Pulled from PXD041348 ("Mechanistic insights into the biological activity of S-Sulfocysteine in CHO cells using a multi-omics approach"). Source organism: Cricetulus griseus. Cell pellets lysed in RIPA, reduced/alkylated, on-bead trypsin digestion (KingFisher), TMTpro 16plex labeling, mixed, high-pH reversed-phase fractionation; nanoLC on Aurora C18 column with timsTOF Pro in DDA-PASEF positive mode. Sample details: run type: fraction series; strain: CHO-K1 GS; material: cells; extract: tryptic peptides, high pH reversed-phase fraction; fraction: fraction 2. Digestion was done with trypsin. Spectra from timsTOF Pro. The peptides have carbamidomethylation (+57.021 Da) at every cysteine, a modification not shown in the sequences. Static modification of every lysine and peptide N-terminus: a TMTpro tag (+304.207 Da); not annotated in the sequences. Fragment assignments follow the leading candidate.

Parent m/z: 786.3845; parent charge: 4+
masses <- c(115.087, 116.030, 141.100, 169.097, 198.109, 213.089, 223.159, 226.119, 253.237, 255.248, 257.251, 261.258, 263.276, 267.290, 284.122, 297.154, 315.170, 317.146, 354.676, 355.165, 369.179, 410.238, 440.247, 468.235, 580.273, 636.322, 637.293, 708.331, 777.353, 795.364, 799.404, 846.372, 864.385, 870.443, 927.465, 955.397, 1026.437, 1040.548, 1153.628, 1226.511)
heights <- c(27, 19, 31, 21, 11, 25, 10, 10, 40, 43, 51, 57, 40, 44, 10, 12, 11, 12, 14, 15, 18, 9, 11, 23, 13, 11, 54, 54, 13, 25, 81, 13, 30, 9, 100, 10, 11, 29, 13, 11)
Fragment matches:
m/z 799.404: y8
m/z 870.443: y9 +A
m/z 927.465: y10 +G
m/z 1040.548: y11 +L
m/z 1153.628: y12 +L
m/z 580.273: b2 +DC
m/z 637.293: b3 +G
m/z 708.331: b4 +A
m/z 795.364: b5 +S
m/z 955.397: b6 +C
m/z 1026.437: b7 +A
m/z 1226.511: b9 +AE
m/z 777.353: b5-H2O
m/z 169.097: internal PA
m/z 213.089: internal PD
m/z 226.119: internal PQ
m/z 284.122: internal PDA
m/z 297.154: internal PAQ
m/z 369.179: internal AAEP
m/z 410.238: internal LPAQ
Matches:
1. DCGASCAAEPDAALPAQLLGAPQSASGPR 90%
Explained intensity: 51%
Bond coverage: 12 of 28
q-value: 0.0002
Species: Cricetulus griseus